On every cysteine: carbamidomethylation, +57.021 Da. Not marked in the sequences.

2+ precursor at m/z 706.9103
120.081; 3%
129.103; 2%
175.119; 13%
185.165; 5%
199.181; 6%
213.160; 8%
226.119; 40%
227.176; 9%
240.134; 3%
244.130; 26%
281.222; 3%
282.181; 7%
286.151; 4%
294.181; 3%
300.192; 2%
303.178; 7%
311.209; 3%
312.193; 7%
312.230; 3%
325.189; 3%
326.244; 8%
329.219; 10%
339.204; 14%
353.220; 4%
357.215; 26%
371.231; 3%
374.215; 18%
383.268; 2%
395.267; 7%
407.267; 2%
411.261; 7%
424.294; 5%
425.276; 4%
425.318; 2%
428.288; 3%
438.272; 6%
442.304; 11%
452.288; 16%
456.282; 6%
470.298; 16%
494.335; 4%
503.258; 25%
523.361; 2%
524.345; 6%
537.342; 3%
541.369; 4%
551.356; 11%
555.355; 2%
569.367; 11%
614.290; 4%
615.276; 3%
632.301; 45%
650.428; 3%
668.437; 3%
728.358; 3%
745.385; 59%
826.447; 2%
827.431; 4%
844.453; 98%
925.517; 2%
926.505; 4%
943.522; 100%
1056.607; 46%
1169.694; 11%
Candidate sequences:
- GSVLLVVLEEAQR (prob. 99%)
Explained intensity: 88%
Bonds covered: 10 of 12
Protein: Cobalamin binding intrinsic factor (CBLIF, P27352)
Residues: 340-352
Organism: Homo sapiens
Neutral mass: 1411.806 Da
Peak identities:
175.119: y1
303.178: y2
374.215: y3
503.258: y4
632.301: y5
745.385: y6
844.453: y7
943.522: y8
1056.607: y9
1169.694: y10
244.130: b3
357.215: b4
470.298: b5
569.367: b6
668.437: b7
286.151: y2-NH3
614.290: y5-H2O
615.276: y5-NH3
728.358: y6-NH3
826.447: y7-H2O
827.431: y7-NH3
925.517: y8-H2O
926.505: y8-NH3
226.119: b3-H2O
339.204: b4-H2O
452.288: b5-H2O
551.356: b6-H2O
650.428: b7-H2O
329.219: a4
442.304: a5
541.369: a6
185.165: int. VL-CO
199.181: int. LL-CO
213.160: int. VL
227.176: int. LL
282.181: int. SVL-H2O
300.192: int. SVL
312.230: int. LVV
326.244: int. VLL

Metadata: Source organism: Homo sapiens. Tandem mass spectra were obtained by HCD.